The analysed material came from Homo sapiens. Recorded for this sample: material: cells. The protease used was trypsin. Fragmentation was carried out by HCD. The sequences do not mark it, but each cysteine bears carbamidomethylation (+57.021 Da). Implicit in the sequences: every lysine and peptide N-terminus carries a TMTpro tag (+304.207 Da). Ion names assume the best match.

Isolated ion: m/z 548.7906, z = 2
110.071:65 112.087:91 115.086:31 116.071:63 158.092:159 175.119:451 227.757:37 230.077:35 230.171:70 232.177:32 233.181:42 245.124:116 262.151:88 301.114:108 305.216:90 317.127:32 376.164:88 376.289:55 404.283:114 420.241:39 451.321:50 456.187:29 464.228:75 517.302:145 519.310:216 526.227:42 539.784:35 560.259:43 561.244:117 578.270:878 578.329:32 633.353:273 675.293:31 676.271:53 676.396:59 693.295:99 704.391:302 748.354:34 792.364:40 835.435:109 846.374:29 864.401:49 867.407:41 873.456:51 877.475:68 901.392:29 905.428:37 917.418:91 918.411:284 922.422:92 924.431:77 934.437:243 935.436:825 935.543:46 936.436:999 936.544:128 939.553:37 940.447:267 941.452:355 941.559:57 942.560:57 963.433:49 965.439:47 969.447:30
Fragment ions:
mz,ion
175.119,y1+ +R
262.151,y2+ +S
464.228,y4+ +AM
578.270,y5+ +N
693.295,y6+ +D
404.283,b1+ +V
519.310,b2+ +D
633.353,b3+ +N
704.391,b4+ +A
835.435,b5+ +M
158.092,y1-NH3+
245.124,y2-NH3+
376.164,y3-NH3+
560.259,y5-H2O+
561.244,y5-NH3+
675.293,y6-H2O+
676.271,y6-NH3+
905.428,b6-NH3+
376.289,a1+
676.396,a4+
539.784,prec-H2O++
301.114,internal-DNA
317.127,internal-NAM
112.087,immonium R-NH3
305.216,whole tag
Best hit: VDNAMSR - confident, 99%
Mods: only the fixed ones | Matched intensity: 44% | Cleavages seen: 6 of 6 | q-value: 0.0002 | Source protein: Retinoblastoma-associated protein (RB1, P06400) | Residues: 144-150 | Taxon: Homo sapiens